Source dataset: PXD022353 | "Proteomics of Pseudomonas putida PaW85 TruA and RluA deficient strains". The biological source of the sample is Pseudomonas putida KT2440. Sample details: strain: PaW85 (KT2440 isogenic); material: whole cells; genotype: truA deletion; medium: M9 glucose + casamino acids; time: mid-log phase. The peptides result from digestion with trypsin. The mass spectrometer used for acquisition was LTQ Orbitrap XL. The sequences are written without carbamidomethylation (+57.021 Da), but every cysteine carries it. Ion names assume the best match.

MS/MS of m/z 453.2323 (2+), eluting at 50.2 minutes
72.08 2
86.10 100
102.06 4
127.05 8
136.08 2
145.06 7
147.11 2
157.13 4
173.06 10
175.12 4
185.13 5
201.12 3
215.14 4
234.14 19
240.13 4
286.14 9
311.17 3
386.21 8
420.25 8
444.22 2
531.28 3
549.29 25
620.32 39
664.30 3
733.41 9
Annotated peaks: y1 +K at 147.11; y2 +S at 234.14; y4 +SV at 420.25; y5 +E at 549.29; y6 +A at 620.32; y7 +L at 733.41; b2 +GD at 173.06; b3 +L at 286.14; y5-H2O at 531.28; a2 at 145.06; precursor-H2O 2+ at 444.22; LA-CO internal at 157.13; LA internal at 185.13; Imm-V at 72.08; Imm-L/I at 86.10; Imm-E at 102.06
Matches:
1) GDLAESVSK (99%)
Chemical formula: C37H64N10O16; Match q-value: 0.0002; Source protein: Malate synthase G (glcB, Q88QX8); Protein positions: 298-306; Order not fixed by the main ion series: G1-D2, S6-V7